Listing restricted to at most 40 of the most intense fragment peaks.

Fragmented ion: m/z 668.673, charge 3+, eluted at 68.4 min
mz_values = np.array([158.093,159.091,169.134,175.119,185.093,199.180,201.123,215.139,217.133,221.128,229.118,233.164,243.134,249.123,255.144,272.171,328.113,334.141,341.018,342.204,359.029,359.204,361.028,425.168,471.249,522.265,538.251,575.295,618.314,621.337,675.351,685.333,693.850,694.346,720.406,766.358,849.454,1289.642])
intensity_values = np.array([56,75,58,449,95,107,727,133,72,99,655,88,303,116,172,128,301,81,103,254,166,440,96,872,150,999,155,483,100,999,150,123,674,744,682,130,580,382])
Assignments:
ion	m/z
y1 +R	175.12
y2 +P	272.17
y3 +S	359.20
y4 +Y	522.27
y5 +V	621.34
y6 +V	720.41
y7 +E	849.45
y11	1289.64
y12^2 +P	693.85
b2 +DL	229.12
b3 +I	342.20
b4 +E	471.25
b5 +F	618.31
y1-NH3	158.09
y2-NH3	255.14
y12-NH3^2	685.33
a2	201.12
int. SP	185.09
int. IE-CO	215.14
int. IE	243.13
int. PDD	328.11
int. PPDD	425.17
int. PPDDI	538.25
y12^2 isotope	694.35
Sequence: DLIEFPPDDIEVVYSPR (99%)
Formula: C92H138N20O30 | Share of listed intensity explained: 85% | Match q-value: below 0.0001 | Species: Homo sapiens | Neutral mass: 2002.997 Da | Order not fixed by the main ion series: D1-L2, P7-I10

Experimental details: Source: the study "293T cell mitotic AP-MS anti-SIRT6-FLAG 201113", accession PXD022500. Organism of origin: Homo sapiens. Recorded for this sample: strain: HEK293T; material: cells; treatment: paclitaxel (mitotic arrest); time: mitosis; medium: DMEM with 10% fetal bovine serum; extract: anti-FLAG immunoprecipitation, in-gel digest. Enzyme used for proteolysis: trypsin. Recorded with HCD fragmentation (instrument: Q Exactive HF).